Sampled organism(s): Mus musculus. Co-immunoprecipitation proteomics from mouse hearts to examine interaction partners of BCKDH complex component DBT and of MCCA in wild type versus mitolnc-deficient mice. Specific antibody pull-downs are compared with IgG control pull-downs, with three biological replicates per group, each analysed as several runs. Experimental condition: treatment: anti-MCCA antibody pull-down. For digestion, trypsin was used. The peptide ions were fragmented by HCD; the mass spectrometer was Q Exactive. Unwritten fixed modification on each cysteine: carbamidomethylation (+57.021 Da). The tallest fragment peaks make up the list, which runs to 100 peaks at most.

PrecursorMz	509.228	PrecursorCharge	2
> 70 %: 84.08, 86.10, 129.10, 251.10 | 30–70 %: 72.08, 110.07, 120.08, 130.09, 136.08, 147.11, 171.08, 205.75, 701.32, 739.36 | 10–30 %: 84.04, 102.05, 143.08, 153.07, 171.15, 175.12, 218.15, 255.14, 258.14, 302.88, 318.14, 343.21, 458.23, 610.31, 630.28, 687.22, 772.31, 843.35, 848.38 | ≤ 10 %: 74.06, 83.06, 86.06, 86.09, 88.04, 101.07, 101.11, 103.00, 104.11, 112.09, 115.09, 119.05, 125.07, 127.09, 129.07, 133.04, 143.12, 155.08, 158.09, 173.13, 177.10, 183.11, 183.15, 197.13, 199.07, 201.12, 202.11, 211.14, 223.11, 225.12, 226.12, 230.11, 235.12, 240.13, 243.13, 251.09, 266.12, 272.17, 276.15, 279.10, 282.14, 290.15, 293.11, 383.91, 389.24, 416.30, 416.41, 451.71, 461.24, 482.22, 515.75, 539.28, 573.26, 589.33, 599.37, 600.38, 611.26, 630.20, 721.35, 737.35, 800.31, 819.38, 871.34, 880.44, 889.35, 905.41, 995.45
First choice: DYEAEGIAK + a sodium ion in place of a proton (+21.982 Da) (site open)
How sure: fairly high, 90%
Precursor neutral mass: 1016.441 Da
Fragment annotation: 84.04 (immonium E-H2O); 84.08 (immonium K-NH3); 86.10 (immonium L/I); 88.04 (a1); 101.11 (immonium K); 102.05 (immonium E); 129.10 (y1-H2O); 130.09 (y1-NH3); 136.08 (immonium Y); 147.11 (y1); 201.12 (y2-NH3); 218.15 (y2); 251.10 (a2); 279.10 (b2); 451.71 (y8(2+)); 539.28 (y5); 610.31 (y6); 630.20 (b5); 687.22 (b6); 721.35 (y7-H2O); 739.36 (y7); 772.31 (a7); 800.31 (b7); 843.35 (a8); 871.34 (b8)